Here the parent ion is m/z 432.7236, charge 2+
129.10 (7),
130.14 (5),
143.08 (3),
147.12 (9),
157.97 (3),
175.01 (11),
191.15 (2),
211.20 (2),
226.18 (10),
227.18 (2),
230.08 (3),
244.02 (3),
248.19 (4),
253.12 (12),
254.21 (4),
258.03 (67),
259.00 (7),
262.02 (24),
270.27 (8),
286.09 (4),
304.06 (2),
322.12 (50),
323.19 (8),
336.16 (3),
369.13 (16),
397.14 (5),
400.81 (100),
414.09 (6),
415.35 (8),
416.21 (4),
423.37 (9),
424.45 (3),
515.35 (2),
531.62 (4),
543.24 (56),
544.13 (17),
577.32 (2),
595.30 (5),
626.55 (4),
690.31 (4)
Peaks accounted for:
ion	m/z
y1	175.01
y2	322.12
y5	595.30
b2	270.27
b4	414.09
b5	543.24
b6	690.31
y1-NH3	157.97
y2-H2O	304.06
y5-H2O	577.32
b2-NH3	253.12
b4-NH3	397.14
b5 isotope	544.13
Possible sequences:
1. LRSGEM(+15.99)R	near certain
Formula: C33H61N13O12S; Theoretical neutral mass: 863.4283 Da; Precursor error: +5.0 ppm; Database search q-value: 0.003; Protein: Large ribosomal subunit protein uL2 (rplB, P60424); Precursor neutral mass: 863.433 Da; Residues the ladder does not order: L1-R2, S3-G4

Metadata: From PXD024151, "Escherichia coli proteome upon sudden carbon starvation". The sample originates from Escherichia coli. Experimental condition: material: cells. Protein digestion was performed with trypsin. Data were collected with CID fragmentation on LTQ Orbitrap Elite. Fragment tolerance: 0.5 m/z.